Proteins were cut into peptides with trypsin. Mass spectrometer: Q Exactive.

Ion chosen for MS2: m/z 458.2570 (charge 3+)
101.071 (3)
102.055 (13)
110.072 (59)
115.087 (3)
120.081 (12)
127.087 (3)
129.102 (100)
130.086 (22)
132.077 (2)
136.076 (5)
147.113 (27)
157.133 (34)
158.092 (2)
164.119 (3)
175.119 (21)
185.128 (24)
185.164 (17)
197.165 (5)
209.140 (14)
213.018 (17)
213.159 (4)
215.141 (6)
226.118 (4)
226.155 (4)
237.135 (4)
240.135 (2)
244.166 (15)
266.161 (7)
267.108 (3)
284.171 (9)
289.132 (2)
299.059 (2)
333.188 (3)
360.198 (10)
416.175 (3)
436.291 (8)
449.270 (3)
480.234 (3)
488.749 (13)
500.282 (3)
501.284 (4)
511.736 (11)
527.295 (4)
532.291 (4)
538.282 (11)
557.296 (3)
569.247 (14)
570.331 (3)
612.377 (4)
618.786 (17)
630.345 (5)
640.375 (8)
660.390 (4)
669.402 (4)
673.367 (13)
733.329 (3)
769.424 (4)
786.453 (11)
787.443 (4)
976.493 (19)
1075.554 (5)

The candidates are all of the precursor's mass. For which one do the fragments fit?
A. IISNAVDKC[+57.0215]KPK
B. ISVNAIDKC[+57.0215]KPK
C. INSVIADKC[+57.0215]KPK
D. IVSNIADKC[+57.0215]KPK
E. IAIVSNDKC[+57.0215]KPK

Answer: E
Number of matched b and y ions: 5 for A, 5 for B, 5 for C, 6 for D and 10 for E.

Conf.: near certain
Peak assignments:
mz,ion
147.113,y1+
244.166,y2+
532.291,y4+
660.390,y5+
976.493,y8+
488.749,y8++
1075.554,y9+
538.282,y9++
630.345,y11++
185.128,b2+
129.102,y1-H2O+
130.086,y1-NH3+
226.155,y2-H2O+
480.234,y8-NH3++
157.133,a2+
416.175,int. VSND